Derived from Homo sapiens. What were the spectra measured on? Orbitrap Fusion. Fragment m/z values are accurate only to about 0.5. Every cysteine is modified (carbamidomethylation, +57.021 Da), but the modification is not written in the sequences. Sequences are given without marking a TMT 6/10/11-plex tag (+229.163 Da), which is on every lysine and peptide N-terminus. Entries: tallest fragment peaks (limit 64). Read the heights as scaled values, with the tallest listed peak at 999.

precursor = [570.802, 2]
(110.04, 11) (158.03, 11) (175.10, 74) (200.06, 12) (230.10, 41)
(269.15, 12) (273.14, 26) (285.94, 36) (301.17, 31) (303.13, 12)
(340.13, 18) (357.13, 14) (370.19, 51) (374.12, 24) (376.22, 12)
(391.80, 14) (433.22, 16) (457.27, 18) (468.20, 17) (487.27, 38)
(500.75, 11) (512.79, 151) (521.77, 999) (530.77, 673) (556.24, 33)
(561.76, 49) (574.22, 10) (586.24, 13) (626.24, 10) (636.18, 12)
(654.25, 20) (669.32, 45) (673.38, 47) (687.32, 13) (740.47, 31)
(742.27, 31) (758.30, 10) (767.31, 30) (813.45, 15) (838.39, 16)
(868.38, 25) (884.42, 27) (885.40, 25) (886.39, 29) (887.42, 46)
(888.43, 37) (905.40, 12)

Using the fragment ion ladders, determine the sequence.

Given a precursor m/z of 570.802 and a charge of 2+, the neutral mass equals 1139.589 Da.

The y-ion series, read from the C-terminus, with a start of 19.018 (water plus a proton):
y1 175.10: +156.08 = R
y2 303.13: +128.03 = Q
y3 374.12: +70.99 = A
y4 487.27: +113.15 = L/I
y ion 673.38: +186.11 = a gap consistent with W, or A + D, or E + G, or S + V
Beyond the last y ion, up to the whole peptide (MH+): 467.22 = a gap consistent with H + T, after taking off the terminal +229.16

With a proton (1.007) as the starting point, the b ladder from the N-terminus reads:
b1 301.17: +300.16 = A with the terminal +229.16
b ion 654.25: +353.08 = a gap that this step does not resolve
b ion 767.31: +113.06 = L/I
b ion 838.39: +71.08 = A
Remainder from the last b ion to MH+ minus water: 284.20 = a gap consistent with F + H, or H + M(+15.99), or Q + R

Between the cleavages of b 301.17 and y 673.38, by the precursor mass: 167.05 = a gap that this step does not resolve

From these steps alone: A[167.05 Da][186.11 Da]LAQR. Read L as L or I.

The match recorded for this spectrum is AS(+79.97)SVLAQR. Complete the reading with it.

S(+79.97) accounts for the 167.05 gap (calc. 166.998).
SV accounts for the 186.11 gap (calc. 186.100).
The peptide's calculated mass is 1139.590 Da.

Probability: 99%
Fragment matches: y1 at 175.10, a1 at 273.14, b1 at 301.17, y2 at 303.13, b2-H3PO4 at 370.19, y3 at 374.12, b3-H3PO4 at 457.27, y4 at 487.27, prec-H3PO4++ at 521.77, b4-H3PO4 at 556.24, prec-H2O++ at 561.76, b4 at 654.25, b5-H3PO4 at 669.32, y6 at 673.38, b6-H3PO4 at 740.47, y7-H3PO4 at 742.27, b5 at 767.31, b6 at 838.39, b7-H3PO4 at 868.38